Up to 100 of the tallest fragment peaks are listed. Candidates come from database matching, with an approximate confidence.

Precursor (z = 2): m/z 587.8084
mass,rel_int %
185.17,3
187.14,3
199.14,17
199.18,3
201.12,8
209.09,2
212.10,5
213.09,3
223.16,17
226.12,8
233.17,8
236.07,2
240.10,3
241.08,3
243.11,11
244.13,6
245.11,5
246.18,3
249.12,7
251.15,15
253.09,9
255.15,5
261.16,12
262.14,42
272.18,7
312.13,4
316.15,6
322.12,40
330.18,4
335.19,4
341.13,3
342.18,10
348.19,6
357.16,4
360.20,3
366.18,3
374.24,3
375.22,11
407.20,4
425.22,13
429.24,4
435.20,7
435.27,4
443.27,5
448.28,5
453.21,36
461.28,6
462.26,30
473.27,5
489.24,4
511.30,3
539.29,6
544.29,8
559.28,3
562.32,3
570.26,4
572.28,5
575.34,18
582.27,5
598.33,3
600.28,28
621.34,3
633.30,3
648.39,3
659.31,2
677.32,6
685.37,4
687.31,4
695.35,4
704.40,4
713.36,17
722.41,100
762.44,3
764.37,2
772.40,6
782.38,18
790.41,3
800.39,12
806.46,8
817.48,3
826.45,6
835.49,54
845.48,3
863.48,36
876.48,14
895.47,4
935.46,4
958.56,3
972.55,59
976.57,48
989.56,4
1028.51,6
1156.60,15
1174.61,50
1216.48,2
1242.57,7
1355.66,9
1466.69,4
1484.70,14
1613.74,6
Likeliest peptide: SDHIFLSLDK - 99%
Modified residues: none
Chemical formula: C53H83N13O17
Monoisotopic mass: 1173.6030 Da
Bond coverage: 9 of 9
Protein: Methionine--tRNA ligase, cytoplasmic (MES1, P00958)
Residues: 379-388
Taxon: Saccharomyces cerevisiae
Precursor neutral mass: 1173.602 Da
Cleavage: one end was not made by the enzyme
Residues the ladder does not order: none
Peaks accounted for: {"262.14": "y2", "375.22": "y3", "462.26": "y4", "575.34": "y5", "722.41": "y6", "835.49": "y7", "972.55": "y8", "544.29": "y9²⁺", "453.21": "b4", "600.28": "b5", "713.36": "b6", "800.39": "b7", "1028.51": "b9", "244.13": "y2-H2O", "245.11": "y2-NH3", "704.40": "y6-H2O", "817.48": "y7-H2O", "322.12": "b3-H2O", "435.20": "b4-H2O", "582.27": "b5-H2O", "695.35": "b6-H2O", "782.38": "b7-H2O", "895.47": "b8-H2O", "312.13": "a3", "425.22": "a4", "572.28": "a5", "685.37": "a6", "772.40": "a7", "1174.61": "parent", "201.12": "internal LS", "223.16": "internal HI-CO", "233.17": "internal IF-CO", "251.15": "internal HI", "253.09": "internal DH", "261.16": "internal IF", "316.15": "internal SLD", "330.18": "internal FLS-H2O", "348.19": "internal FLS", "366.18": "internal DHI", "374.24": "internal IFL", "429.24": "internal LSLD", "461.28": "internal IFLS"}

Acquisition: Organism(s): Saccharomyces cerevisiae. Recorded for this sample: material: affinity pull-down eluate. Peptides were generated by digestion with trypsin. What were the spectra measured on? Orbitrap Fusion Lumos. Fragments with a clear isotope pattern were recalculated as singly charged ions.